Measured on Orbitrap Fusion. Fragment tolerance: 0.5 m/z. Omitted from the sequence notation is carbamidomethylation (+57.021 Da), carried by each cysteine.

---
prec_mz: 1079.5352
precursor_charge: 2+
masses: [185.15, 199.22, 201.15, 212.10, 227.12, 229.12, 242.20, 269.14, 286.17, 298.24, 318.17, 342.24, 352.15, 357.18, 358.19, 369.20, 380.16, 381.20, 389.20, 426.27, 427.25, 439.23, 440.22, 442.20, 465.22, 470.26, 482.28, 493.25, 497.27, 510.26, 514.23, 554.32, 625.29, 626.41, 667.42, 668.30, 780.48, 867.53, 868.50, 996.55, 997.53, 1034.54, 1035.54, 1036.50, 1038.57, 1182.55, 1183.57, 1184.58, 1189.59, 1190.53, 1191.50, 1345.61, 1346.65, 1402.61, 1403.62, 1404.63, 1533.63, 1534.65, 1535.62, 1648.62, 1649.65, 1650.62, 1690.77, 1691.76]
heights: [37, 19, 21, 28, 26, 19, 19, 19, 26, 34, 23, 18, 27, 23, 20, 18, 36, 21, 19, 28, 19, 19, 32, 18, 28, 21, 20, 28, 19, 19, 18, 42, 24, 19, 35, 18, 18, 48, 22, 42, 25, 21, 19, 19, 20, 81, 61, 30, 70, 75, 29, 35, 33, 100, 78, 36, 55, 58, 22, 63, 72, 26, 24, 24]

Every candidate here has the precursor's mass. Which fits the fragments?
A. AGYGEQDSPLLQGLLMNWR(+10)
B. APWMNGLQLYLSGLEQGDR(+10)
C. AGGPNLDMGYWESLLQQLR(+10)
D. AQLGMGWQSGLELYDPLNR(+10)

Candidate C: AGGPNLDMGYWESLLQQLR(+10). The matched b and y ions number 1 for A, 3 for B, 15 for C and 3 for D.

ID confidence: almost certain, 99%
Fragment assignments: 1402.61: y11 | 1182.55: y9 | 1403.62: y11 iso1 | 1649.65: y13 iso1 | 1648.62: y13 | 1183.57: y9 iso1 | 1534.65: y12 iso1 | 1533.63: y12 | 867.53: y7 | 554.32: y4 | 996.55: y8 | 185.15: y1 | 380.16: b5-NH3 | 667.42: y5 | 1345.61: y10 | 298.24: y2 | 1346.65: y10 iso1 | 493.25: b6-NH3 | 426.27: y3 | 997.53: y8 iso1 | 625.29: b7 | 868.50: y7 iso1 | 482.28: a6 | 510.26: b6 | 668.30: y5 iso1 | 780.48: y6 | 369.20: a5